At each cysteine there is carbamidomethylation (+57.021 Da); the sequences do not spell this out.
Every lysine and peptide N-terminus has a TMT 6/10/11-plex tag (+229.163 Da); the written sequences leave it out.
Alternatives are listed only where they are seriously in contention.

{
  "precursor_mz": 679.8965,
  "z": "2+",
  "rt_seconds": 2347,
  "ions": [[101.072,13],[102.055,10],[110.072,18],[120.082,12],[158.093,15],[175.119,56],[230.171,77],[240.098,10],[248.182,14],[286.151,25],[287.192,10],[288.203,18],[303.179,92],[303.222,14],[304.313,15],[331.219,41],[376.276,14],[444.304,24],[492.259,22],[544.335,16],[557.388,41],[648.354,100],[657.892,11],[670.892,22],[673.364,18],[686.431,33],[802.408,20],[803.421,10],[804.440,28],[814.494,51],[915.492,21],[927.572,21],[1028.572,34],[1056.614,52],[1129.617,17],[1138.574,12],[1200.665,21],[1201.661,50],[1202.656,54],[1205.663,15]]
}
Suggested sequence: TLIEQIEQR
Confidence: 99%
Mods: only the fixed ones
Molecular formula: C56[13C]4H104N15[15N]O19
Calculated monoisotopic mass: 1357.7768 Da
Precursor error: +1.2 ppm
Intensity explained: 59%
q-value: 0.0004
Peak annotations: 101.07 is immonium Q, 102.06 is immonium E, 158.09 is y1-17, 175.12 is y1, 230.17 is cleaved tag, 286.15 is y2-17, 303.18 is y2, 303.22 is a1, 331.22 is b1, 444.30 is b2, 557.39 is b3, 670.89 is p-18^2, 673.36 is y5, 686.43 is b4, 802.41 is y6, 814.49 is b5, 915.49 is y7, 927.57 is b6, 1028.57 is y8, 1056.61 is b7

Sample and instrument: The sample was obtained from Rattus norvegicus. Sample conditions: material: adenohypophysis; multiplexed conditions: negative control and GnRH (gonadorelin) treated. The enzyme used for digestion was trypsin. Spectra from Q Exactive HF, fragmentation method HCD.